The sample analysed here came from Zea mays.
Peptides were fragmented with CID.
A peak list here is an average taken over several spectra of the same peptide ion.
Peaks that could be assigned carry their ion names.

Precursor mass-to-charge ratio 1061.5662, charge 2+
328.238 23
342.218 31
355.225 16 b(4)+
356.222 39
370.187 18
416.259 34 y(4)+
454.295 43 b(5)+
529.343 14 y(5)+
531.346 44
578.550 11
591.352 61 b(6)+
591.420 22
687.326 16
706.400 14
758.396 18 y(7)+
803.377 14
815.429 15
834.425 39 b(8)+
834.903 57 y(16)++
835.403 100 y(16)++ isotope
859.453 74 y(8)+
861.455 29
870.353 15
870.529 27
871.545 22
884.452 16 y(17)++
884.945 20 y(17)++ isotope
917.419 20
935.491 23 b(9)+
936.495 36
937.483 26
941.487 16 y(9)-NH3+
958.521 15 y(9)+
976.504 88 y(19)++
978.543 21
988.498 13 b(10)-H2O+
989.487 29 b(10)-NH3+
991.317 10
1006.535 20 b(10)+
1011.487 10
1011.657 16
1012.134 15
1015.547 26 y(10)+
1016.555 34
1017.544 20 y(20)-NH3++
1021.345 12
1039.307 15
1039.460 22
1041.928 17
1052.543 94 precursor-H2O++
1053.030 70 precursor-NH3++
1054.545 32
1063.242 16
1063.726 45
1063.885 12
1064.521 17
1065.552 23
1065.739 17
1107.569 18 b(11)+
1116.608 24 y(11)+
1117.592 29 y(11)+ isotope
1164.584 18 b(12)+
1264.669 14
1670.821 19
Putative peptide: AVAIVHNETATGVTNDLAAVR - secure, 99%
Modified residues: none
Backbone bonds with an ion: 13 of 20